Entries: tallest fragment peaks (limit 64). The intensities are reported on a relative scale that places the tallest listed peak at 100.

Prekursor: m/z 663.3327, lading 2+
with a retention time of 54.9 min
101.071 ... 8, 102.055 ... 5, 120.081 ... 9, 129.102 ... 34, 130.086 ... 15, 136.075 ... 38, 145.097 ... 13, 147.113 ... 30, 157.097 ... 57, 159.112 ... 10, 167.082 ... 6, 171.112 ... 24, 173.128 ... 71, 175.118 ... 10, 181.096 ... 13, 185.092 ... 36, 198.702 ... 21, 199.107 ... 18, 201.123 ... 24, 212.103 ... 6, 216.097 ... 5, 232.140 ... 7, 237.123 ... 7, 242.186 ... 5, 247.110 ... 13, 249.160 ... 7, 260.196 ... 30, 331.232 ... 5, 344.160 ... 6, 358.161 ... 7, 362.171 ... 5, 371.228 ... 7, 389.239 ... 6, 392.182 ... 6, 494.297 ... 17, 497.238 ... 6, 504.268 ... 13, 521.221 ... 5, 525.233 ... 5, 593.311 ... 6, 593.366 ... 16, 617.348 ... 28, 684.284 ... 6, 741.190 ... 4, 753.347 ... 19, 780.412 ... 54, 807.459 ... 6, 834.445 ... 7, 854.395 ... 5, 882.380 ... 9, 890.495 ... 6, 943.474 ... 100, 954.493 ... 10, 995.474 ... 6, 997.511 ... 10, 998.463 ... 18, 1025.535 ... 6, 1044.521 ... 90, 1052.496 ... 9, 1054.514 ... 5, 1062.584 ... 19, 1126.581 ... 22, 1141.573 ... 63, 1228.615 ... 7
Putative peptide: PSPTYYLDEIK
P(correct): 99%
Modified residues: none; Precursor mass error: -3.2 ppm; Intensity explained: 64%; Backbone bonds with an ion: 10 of 10; Protein: Putative alpha-glucosidase (A0A3Q0KD49); Organism: Schistosoma mansoni; Measured neutral mass: 1324.651 Da; Order not fixed by the main ion series: none
Peak labels:
147.113: y1
260.196: y2
389.239: y3
504.268: y4
617.348: y5
780.412: y6
943.474: y7
1044.521: y8
1141.573: y9
1228.615: y10
185.092: b2
129.102: y1-H2O
130.086: y1-NH3
242.186: y2-H2O
371.228: y3-H2O
167.082: b2-H2O
157.097: a2
171.112: int PT-CO
181.096: int PT-H2O
199.107: int PT
344.160: int PTY-H2O
358.161: int LDE
362.171: int PTY
392.182: int YLD
521.221: int YLDE
525.233: int PTYY
753.347: int PTYYLD
102.055: immonium E
136.075: immonium Y

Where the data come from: The sample analysed here came from Schistosoma mansoni. Conditions of this sample: material: esophageal fragment of adult worm; time: adult, 45 days after mouse infection. Proteolysis: trypsin. The experiment used Q Exactive HF as its mass spectrometer.